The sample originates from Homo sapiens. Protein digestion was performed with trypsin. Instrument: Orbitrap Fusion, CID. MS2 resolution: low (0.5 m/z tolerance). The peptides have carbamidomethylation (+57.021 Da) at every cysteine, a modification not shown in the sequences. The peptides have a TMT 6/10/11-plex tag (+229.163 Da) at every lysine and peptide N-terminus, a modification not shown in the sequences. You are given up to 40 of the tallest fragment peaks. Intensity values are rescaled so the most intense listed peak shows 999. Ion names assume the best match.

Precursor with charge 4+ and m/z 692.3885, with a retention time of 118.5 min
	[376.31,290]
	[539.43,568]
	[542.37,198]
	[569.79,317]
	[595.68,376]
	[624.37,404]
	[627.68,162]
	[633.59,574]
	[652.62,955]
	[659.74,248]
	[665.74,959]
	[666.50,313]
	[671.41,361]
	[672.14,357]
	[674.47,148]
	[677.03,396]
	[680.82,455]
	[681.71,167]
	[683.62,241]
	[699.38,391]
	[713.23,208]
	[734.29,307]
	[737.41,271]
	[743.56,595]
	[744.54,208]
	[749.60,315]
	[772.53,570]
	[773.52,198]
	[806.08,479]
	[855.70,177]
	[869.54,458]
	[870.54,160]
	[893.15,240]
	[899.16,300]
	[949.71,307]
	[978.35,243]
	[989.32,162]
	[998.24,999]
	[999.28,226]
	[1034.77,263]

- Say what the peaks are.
    376.31 y1
  539.43 y2
  699.38 y3
  624.37 y8++
  749.60 y10++
  806.08 y11++
  855.70 y12++
  899.16 y13++
  998.24 y15++
  542.37 b3
  671.41 b4
  772.53 b5
  893.15 b14++
  978.35 b16++
  652.62 b16+++
  1034.77 b17++
  743.56 b18+++
  989.32 y15-H2O++
  633.59 y14+++ or b15+++
  869.54 y5 or b6
  949.71 y14++ or b15++
  773.52 b5 iso1

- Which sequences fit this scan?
  * ALQETPTSVLLHHQIGLCYK | 0.99